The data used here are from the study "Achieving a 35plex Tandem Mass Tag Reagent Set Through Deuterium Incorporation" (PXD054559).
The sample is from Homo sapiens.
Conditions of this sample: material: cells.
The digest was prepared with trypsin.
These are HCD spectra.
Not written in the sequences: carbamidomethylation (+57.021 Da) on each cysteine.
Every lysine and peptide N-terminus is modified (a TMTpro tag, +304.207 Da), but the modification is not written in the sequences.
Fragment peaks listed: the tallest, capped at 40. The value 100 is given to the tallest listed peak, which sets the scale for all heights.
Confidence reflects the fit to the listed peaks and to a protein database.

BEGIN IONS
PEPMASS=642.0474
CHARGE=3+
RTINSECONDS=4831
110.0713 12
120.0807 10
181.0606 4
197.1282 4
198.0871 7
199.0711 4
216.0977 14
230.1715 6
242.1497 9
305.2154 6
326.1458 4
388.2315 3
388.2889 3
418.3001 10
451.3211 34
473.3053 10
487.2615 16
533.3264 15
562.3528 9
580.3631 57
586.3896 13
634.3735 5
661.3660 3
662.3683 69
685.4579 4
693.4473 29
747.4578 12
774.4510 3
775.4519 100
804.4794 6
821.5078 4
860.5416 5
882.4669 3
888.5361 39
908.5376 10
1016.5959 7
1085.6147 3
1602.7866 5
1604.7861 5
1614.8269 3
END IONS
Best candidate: LDELLQSQIEK
Estimated confidence: very strong
Mods: only the fixed ones
Molecular formula: C73[13C]14H148N16[15N]4O27
Bond coverage: 10 of 10
From protein: PMS1 protein homolog 1 (PMS1, P54277)
Protein positions: 678-688
Order not shown by the fragments: none
Ions assigned:
198.09 int(QS-H2O)
216.10 int(QS)
242.15 int(LQ)
305.22 tag ion
418.30 b1
451.32 y1
533.33 b2
562.35 y2-H2O
580.36 y2
634.37 a3
662.37 b3
693.45 y3
747.46 a4
775.45 b4
804.48 y4-NH3
821.51 y4
860.54 a5
888.54 b5
908.54 y5
1016.60 b6
1085.61 b7-H2O